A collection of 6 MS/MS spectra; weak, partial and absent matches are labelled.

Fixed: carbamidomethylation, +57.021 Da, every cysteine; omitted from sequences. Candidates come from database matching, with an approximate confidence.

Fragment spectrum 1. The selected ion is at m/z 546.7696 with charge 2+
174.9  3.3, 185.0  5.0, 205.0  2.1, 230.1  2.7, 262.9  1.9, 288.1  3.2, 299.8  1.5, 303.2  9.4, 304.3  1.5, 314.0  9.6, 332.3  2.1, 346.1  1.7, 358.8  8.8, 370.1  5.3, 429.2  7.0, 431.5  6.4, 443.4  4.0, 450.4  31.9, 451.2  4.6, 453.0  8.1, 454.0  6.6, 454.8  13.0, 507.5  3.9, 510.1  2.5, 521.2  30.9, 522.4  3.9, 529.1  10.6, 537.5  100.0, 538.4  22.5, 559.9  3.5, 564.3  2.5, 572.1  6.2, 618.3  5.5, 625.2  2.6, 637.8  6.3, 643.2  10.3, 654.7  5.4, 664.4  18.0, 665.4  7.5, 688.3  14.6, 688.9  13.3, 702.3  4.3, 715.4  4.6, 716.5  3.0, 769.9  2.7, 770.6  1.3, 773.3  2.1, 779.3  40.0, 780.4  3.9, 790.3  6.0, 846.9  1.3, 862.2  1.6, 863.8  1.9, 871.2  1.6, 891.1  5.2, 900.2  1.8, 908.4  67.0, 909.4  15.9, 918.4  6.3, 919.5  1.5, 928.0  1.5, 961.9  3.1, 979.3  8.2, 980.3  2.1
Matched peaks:
  174.9 y1
  303.2 y2
  450.4 y3
  521.2 y4
  664.4 y5
  779.3 y6
  908.4 y7
  454.8 y7 2+
  979.3 y8
  185.0 b2
  314.0 b3
  429.2 b4
  572.1 b5
  643.2 b6
  790.3 b7
  918.4 b8
  625.2 b6-H2O
  537.5 parent-H2O 2+
  451.2 y3 13C
  522.4 y4 13C
  665.4 y5 13C
  780.4 y6 13C
  909.4 y7 13C
  919.5 b8 13C
  980.3 y8 13C
Potential peptides:
1. LAEDE[+14.0157]AFQR	probable, 90%
Theoretical neutral mass: 1091.5247 Da; Error: -0.1 ppm; Matched intensity: 69%

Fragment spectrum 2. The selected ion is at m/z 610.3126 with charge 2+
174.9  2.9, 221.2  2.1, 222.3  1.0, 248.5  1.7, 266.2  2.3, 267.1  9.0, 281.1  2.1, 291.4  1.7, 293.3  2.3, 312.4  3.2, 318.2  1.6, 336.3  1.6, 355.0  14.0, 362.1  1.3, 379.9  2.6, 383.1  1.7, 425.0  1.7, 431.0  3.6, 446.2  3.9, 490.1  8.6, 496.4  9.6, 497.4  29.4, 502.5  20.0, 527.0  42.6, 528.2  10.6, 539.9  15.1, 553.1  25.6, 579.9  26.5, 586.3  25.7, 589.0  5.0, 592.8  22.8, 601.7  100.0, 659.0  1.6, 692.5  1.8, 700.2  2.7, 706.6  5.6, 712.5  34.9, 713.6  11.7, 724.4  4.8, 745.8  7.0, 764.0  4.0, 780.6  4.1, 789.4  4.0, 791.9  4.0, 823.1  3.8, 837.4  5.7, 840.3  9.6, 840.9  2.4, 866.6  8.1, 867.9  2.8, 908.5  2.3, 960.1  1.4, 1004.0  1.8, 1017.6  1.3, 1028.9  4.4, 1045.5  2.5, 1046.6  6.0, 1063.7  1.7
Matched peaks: none made
Potential peptides: unassigned

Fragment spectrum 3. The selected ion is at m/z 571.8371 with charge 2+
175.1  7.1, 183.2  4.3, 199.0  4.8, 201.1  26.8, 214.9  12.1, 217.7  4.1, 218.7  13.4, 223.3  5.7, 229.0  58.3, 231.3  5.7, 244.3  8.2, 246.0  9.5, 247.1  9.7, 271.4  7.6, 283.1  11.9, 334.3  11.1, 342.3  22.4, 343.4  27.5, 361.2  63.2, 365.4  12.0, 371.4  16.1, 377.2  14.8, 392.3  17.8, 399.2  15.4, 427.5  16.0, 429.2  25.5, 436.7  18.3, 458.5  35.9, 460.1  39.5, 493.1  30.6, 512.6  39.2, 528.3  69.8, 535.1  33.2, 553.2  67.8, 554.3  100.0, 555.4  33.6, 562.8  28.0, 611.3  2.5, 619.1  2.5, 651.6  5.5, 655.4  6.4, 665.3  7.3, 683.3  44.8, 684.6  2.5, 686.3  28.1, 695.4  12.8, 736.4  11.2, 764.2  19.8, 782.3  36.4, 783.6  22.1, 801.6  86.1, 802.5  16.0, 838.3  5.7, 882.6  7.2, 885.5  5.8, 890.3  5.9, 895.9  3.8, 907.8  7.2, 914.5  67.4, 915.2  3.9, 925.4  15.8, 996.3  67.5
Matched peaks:
  361.2 y3
  460.1 y4
  686.3 y6
  801.6 y7
  914.5 y8
  229.0 b2
  342.3 b3
  683.3 b6
  782.3 b7
  925.4 b8
  996.3 b9
  392.3 y7-H2O 2+
  665.3 b6-H2O
  764.2 b7-H2O
  429.2 a4
  655.4 a6
  201.1 a2 or y2-NH3
  562.8 parent-H2O 2+
  802.5 y7 13C
Potential peptides:
1. DLLDLLVE[+14.0157]AK	probable, 90%
Theoretical neutral mass: 1141.6594 Da; Error: +0.2 ppm; Matched intensity: 48%

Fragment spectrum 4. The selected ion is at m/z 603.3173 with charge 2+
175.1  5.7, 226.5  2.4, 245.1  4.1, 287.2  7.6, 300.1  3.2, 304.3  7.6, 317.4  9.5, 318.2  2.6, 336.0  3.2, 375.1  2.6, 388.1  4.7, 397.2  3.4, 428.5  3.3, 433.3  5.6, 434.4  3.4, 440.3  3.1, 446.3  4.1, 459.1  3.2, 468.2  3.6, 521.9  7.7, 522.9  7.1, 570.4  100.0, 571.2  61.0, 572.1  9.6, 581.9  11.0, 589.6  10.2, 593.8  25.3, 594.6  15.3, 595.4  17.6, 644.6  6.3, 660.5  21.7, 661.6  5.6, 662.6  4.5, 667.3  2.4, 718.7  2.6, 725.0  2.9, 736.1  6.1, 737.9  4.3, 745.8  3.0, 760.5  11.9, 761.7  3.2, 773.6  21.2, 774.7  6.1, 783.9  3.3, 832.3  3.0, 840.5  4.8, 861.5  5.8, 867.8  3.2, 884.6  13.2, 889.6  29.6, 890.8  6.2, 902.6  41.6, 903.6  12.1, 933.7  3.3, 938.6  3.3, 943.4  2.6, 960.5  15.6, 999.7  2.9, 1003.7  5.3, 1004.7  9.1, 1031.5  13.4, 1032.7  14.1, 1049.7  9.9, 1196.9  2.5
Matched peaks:
  175.1 y1
  317.4 y3
  446.3 y4
  660.5 y6
  773.6 y7
  902.6 y8
  304.3 b2
  433.3 b3
  760.5 b6
  889.6 b7
  960.5 b8
  1031.5 b9
  428.5 y4-H2O
  884.6 y8-H2O
  287.2 b2-NH3
  861.5 a7
  1003.7 a9
  661.6 y6 13C
  761.7 b6 13C
  774.7 y7 13C
  890.8 b7 13C
  903.6 y8 13C
Potential peptides:
1. FRELAE[+14.0157]EAAR	probable, 90%
Theoretical neutral mass: 1204.6200 Da; Error: +0.0 ppm; Matched intensity: 39%

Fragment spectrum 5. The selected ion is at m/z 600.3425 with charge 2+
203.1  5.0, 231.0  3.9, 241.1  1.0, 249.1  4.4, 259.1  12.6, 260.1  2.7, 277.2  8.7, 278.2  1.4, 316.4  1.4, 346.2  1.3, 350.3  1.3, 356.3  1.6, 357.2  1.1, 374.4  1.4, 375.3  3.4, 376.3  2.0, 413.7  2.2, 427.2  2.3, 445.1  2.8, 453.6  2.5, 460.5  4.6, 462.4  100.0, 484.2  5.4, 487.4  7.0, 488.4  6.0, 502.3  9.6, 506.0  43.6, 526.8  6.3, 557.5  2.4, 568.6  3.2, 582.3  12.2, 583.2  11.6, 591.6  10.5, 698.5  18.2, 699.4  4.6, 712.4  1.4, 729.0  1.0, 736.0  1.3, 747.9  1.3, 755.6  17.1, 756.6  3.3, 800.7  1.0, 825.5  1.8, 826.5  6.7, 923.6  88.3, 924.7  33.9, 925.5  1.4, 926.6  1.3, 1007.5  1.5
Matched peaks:
  375.3 y3
  488.4 y4
  698.5 y6
  755.6 y7
  826.5 y8
  923.6 y9
  462.4 y9 2+
  506.0 y10 2+
  277.2 b2
  502.3 b5
  712.4 b7
  825.5 b8
  259.1 b2-H2O
  427.2 b4-H2O
  484.2 b5-H2O
  582.3 b6-NH3
  249.1 a2
  591.6 parent-H2O 2+
  699.4 y6 13C
  756.6 y7 13C
  924.7 y9 13C
Potential peptides:
1. [+42.0106]-FSPAGPILSIR	favoured, 75%

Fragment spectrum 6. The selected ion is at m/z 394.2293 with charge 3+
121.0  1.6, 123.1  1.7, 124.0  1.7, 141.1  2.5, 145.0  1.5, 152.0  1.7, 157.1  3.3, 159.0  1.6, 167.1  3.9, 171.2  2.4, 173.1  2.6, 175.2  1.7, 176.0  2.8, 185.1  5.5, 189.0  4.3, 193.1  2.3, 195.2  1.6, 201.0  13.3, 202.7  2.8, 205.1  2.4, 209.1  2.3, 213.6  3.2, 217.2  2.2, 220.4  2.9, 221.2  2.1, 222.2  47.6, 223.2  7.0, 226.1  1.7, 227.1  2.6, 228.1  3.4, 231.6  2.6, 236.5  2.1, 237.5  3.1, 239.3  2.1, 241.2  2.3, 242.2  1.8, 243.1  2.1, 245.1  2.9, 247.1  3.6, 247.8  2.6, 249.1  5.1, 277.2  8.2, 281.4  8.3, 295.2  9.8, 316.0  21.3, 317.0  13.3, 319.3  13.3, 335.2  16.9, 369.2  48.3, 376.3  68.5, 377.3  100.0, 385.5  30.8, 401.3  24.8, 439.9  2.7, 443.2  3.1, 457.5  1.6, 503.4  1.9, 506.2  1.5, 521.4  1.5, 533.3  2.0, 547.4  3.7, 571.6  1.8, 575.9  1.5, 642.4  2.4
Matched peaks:
  141.1 b2-H2O
  228.1 a3
  369.2 y3 or b4
Potential peptides:
1. ASPLGARASPPR via the M+1 peak	uncertain, 50%

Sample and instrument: Organism(s): Homo sapiens. Protein digestion was performed with trypsin. Fragment masses are of low resolution, good to about 0.5 m/z.